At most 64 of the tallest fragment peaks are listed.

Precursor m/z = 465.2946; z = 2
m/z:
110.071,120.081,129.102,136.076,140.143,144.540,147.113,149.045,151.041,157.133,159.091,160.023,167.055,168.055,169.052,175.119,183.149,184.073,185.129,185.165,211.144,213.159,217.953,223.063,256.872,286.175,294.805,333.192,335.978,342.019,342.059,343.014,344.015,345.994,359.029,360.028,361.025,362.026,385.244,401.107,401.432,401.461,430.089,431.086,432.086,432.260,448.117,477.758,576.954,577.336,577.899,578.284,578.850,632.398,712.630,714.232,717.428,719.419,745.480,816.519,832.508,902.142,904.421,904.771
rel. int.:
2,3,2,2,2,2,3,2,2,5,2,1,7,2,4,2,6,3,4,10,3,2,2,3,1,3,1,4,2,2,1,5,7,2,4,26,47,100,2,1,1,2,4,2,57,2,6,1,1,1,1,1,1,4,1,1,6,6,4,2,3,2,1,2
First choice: VLSVVVWK, 90%
PTMs: none; Monoisotopic mass: 928.5746 Da; Precursor error: +0.1 ppm; Share of listed intensity explained: 8%; Protein match: Methyltransferase (A0A0F7SIF0); Location: 330-337; Organism: Phaffia rhodozyma; Precursor neutral mass: 928.575 Da; Order not shown by the fragments: V1-L2, S3-V5
Annotated peaks: 147.113 [y(1)], 333.192 [y(2)], 432.260 [y(3)], 717.428 [y(6)], 213.159 [b(2)], 129.102 [y(1)-H2O], 185.165 [a(2)], 159.091 [W immonium]

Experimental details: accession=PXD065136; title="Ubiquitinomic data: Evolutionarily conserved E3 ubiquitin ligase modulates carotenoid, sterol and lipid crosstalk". The biological material was derived from Phaffia rhodozyma. Experimental condition: strain: CBS 6938; material: cells; time: 12 h culture; extract: K-ε-GG ubiquitin remnant peptide enrichment. For digestion, trypsin was used. Instrument and fragmentation method: Q Exactive HF-X, HCD.